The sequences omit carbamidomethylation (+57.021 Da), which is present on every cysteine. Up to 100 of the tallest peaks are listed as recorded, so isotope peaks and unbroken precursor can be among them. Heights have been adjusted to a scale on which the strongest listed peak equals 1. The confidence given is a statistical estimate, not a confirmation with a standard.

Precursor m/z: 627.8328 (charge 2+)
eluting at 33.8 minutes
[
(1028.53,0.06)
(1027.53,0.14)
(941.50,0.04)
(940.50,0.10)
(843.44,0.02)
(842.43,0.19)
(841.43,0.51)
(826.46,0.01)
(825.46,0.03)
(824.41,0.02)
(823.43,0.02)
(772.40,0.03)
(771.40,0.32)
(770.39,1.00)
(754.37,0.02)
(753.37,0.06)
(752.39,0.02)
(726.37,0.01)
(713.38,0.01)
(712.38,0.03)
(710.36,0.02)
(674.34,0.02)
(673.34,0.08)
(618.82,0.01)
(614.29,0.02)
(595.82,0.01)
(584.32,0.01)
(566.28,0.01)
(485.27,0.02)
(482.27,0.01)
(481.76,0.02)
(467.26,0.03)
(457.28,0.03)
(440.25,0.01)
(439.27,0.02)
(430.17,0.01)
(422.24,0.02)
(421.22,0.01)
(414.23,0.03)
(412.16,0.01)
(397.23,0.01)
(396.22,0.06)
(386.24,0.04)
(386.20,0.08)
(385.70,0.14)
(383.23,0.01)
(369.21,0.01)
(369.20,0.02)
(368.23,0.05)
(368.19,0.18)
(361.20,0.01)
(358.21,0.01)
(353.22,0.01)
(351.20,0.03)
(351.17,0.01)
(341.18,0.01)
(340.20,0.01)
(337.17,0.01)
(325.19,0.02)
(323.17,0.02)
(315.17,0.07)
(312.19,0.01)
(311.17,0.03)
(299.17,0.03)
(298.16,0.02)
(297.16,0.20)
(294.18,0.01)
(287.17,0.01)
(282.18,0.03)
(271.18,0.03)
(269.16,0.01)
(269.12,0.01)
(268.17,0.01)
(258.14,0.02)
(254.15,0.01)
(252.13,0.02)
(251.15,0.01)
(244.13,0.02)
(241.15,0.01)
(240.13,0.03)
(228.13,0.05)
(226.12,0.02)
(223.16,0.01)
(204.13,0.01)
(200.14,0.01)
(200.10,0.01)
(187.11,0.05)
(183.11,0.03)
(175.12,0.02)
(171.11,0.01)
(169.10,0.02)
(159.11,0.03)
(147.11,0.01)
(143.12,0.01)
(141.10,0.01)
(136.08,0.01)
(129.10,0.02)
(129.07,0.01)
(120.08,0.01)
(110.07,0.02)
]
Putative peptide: AGVSVAPPTNWR (confidence 99%)
Modifications: none
Chemical formula: C56H87N17O16
Calculated mass: 1253.6517 Da
Cleavages seen: 8 of 11
Observed mass: 1253.651 Da
Order not shown by the fragments: A1-G2, P8-N10
Assigned peaks: y1 at 175.12, y2 at 361.20, y5 at 673.34, y6 at 770.39, y6 2+ at 385.70, y7 at 841.43, y7 2+ at 421.22, y8 at 940.50, y9 at 1027.53, b2 at 129.07, b3 at 228.13, b4 at 315.17, b5 at 414.23, b6 at 485.27, y6-H2O at 752.39, y6-NH3 at 753.37, y7-H2O at 823.43, y7-NH3 at 824.41, b4-H2O at 297.16, b5-H2O at 396.22, b6-H2O at 467.26, a3 at 200.14, a4 at 287.17, a5 at 386.24, a6 at 457.28, internal-AP-CO at 141.10, internal-VA-CO at 143.12, internal-VS-CO at 159.11, internal-AP at 169.10, internal-VA at 171.11, internal-VS at 187.11, internal-GVS-H2O at 226.12, internal-SVA-H2O at 240.13, internal-GVS at 244.13, internal-SVA at 258.14, internal-VAP at 268.17, b4-H2O 13C at 298.16, y6 2+ 13C at 386.20, b5-H2O 13C at 397.23, y5 13C at 674.34, y6-NH3 13C at 754.37, y6 13C at 771.40, y6 13C2 at 772.40, y7 13C at 842.43, y7 13C2 at 843.44, y8 13C at 941.50, y9 13C at 1028.53

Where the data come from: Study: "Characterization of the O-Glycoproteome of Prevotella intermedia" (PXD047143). Organism: Prevotella intermedia ATCC 25611 = DSM 20706. Recorded for this sample: strain: ATCC 25611. The sample was digested using trypsin. Spectrometer: Orbitrap Fusion Lumos.